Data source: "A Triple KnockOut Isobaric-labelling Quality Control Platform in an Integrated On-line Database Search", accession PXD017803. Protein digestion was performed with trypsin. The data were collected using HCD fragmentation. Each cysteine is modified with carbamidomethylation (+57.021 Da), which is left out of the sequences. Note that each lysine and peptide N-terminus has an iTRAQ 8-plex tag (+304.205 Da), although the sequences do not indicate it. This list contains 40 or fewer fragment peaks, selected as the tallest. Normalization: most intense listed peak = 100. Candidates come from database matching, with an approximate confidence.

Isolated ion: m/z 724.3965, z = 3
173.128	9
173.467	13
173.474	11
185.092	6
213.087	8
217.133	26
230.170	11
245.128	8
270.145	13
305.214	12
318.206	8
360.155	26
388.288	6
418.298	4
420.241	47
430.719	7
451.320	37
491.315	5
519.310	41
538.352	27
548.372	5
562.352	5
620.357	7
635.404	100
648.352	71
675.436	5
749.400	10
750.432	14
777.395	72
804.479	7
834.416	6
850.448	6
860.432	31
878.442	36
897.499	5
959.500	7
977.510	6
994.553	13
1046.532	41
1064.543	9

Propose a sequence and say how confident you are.
DVEETVSIPFDPSK
Confidence: almost certain, 99%

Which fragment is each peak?
185.092 is int. PS; 213.087 is int. DP; 217.133 is int. PF-CO; 245.128 is int. PF; 305.214 is tag ion; 318.206 is y3 2+; 360.155 is int. PFD; 420.241 is b1; 451.320 is y1; 491.315 is a2; 519.310 is b2; 538.352 is y2; 620.357 is a3; 635.404 is y3; 648.352 is b3; 749.400 is a4; 750.432 is y4; 777.395 is b4; 850.448 is a5; 860.432 is b5-H2O; 878.442 is b5; 897.499 is y5; 959.500 is b6-H2O; 977.510 is b6; 994.553 is y6; 1046.532 is b7-H2O; 1064.543 is b7

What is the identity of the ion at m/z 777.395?
m/z: 777.395 | Ion: b4 | Description: the first 4 residues (DVEE), charge 1+